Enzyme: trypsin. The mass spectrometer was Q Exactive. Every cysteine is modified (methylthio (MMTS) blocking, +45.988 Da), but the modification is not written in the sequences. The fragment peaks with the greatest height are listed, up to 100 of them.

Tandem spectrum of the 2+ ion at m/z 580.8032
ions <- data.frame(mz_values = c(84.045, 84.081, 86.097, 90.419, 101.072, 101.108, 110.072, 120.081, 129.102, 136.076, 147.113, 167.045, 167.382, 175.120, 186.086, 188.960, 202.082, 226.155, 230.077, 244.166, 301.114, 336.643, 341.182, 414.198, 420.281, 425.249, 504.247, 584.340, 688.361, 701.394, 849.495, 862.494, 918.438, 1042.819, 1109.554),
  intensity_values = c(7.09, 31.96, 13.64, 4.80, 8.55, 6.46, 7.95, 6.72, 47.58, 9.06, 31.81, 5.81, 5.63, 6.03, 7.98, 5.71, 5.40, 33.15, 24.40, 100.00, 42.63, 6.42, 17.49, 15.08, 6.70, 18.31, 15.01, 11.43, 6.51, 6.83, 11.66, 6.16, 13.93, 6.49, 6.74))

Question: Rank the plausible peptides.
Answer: NDALYPKDPK
Reliability: very high

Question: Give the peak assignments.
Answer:
- 147.113: y1
- 244.166: y2
- 584.340: y5
- 230.077: b2
- 301.114: b3
- 414.198: b4
- 129.102: y1-H2O
- 226.155: y2-H2O
- 341.182: y3-H2O
- 202.082: a2
- 504.247: int YPKD
- 84.081: K-NH3 immonium
- 86.097: L/I immonium
- 101.108: K immonium
- 136.076: Y immonium

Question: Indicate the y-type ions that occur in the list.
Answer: y1, y2 and y5.